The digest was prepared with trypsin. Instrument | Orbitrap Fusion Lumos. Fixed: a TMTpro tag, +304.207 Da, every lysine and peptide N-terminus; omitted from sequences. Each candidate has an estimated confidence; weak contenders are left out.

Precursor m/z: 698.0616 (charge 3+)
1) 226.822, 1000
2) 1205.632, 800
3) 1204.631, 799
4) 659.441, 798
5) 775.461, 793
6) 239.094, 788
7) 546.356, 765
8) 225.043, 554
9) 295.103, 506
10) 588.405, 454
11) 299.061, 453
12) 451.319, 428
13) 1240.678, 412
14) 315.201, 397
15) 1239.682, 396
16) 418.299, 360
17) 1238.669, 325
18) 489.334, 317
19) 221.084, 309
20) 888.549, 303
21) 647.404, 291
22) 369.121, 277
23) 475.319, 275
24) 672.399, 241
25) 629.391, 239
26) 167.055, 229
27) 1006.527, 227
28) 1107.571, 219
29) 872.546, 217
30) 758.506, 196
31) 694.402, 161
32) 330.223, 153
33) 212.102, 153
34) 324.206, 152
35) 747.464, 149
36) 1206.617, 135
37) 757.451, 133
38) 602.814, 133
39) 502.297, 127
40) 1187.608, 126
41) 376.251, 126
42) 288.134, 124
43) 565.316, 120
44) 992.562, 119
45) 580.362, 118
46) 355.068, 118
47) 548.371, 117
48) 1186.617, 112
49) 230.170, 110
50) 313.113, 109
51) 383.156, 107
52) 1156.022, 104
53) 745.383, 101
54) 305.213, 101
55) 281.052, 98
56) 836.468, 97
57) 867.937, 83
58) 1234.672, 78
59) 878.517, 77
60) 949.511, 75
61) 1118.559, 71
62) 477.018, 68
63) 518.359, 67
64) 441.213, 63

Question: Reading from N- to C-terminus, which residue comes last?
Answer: Arginine [R].

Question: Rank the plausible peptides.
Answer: LGATQLPTGNYAVVIDR
Estimated confidence: 0.99

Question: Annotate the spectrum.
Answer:
305.213,cleaved tag
418.299,b1
475.319,b2
502.297,y4
518.359,a3
546.356,b3
602.814,y11^2
629.391,b4-H2O
647.404,b4
672.399,y6
747.464,a5
757.451,b5-H2O
775.461,b5
888.549,b6
949.511,y8
1006.527,y9
1107.571,y10
1186.617,y11-H2O
1187.608,y11-NH3
1204.631,y11
1205.632,y11 13C
1239.682,b10-H2O
1240.678,b10-NH3
Likely co-fragmented peptide: ALVAVNLASEEPYHNALNEK [z=4] - y1 451.319, b2 489.334, y2 580.362, b3 588.405, b4 659.441, y3 694.402, b5 758.506, b6 872.546, y6 992.562